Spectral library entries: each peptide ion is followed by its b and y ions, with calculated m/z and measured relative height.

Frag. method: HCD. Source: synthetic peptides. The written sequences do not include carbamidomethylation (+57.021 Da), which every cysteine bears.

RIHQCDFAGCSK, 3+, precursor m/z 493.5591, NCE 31
147.113	12	y1
204.129	14	b3^2+
234.145	18	y2
268.159	29	b4^2+
270.192	12	b2
335.155	1	y6^2+
348.174	17	b5^2+
394.175	8	y3
405.687	100	b6^2+
407.251	83	b3
451.197	48	y4
472.684	3	y8^2+
479.222	23	b7^2+
514.740	13	b8^2+
522.234	62	y5
535.310	19	b4
536.713	5	y9^2+
543.251	11	b9^2+
605.242	5	y10^2+
623.266	2	b10^2+
666.782	2	b11^2+
669.302	41	y6
695.341	3	b5
784.329	32	y7
810.368	16	b6
944.360	22	y8
957.436	3	b7
1028.473	2	b8
1072.419	4	y9
1085.495	4	b9

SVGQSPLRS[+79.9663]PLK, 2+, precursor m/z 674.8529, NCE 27
147.113	94	y1
187.108	52	b2
357.250	88	y3
372.188	15	b4
459.220	28	b5
489.263	13	y8^2+
553.292	14	y9^2+
581.803	100	y10^2+
631.337	20	y11^2+
825.458	26	b8
890.486	55	y7
977.518	33	y8
992.456	24	b9
1162.598	27	y10
1202.593	53	b11

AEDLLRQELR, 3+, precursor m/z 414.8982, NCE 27
175.119	3	y1
201.087	10	b2
288.203	10	y2
316.114	3	b3
351.206	3	y5^2+
407.748	7	y6^2+
464.290	20	y7^2+
521.804	100	y8^2+
545.304	2	y4
586.325	36	y9^2+

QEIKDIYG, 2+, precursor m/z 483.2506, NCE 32
239.103	100	y2
258.108	12	b2
371.193	8	b3
595.309	20	y5
614.314	10	b5
708.393	10	y6
727.398	12	b6
837.435	5	y7

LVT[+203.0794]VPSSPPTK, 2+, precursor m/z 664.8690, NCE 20
213.160	37	b2
357.195	10	y7^2+
442.266	9	y4
517.287	4	b3
529.298	2	y5
558.793	1	y9^2+
616.355	6	b4
713.383	100	y7
812.451	17	y8
1116.578	11	y9

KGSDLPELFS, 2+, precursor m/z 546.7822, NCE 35
106.050	19	y1
253.118	55	y2
273.156	2	b3
299.663	7	b6^2+
364.185	5	b7^2+
388.183	7	b4
501.267	30	b5
592.298	3	y5
598.320	2	b6
727.362	81	b7
840.446	100	b8
987.515	5	b9

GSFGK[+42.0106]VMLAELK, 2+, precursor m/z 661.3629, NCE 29
145.061	3	b2
147.113	14	y1
260.197	26	y2
292.129	4	b3
349.151	8	b4
389.239	14	y3
460.277	26	y4
487.291	11	y8^2+
515.802	5	y9^2+
519.256	11	b5
573.361	26	y5
589.336	32	y10^2+
618.325	7	b6
704.401	72	y6
749.365	1	b7
803.470	100	y7
862.449	2	b8
933.486	2	b9
973.575	25	y8
1030.597	73	y9
1062.529	2	b10
1177.665	8	y10

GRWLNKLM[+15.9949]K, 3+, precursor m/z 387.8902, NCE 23
147.113	38	y1
204.120	6	y3^2+
214.130	25	b2
268.167	19	y4^2+
294.148	31	y2
314.172	6	b5^2+
325.189	16	y5^2+
378.219	9	b6^2+
400.209	47	b3
407.232	100	y3
434.761	31	b7^2+
474.770	16	y7^2+
508.279	38	b8^2+
513.293	97	b4
535.327	44	y4
627.336	75	b5
649.370	34	y5
755.431	16	b6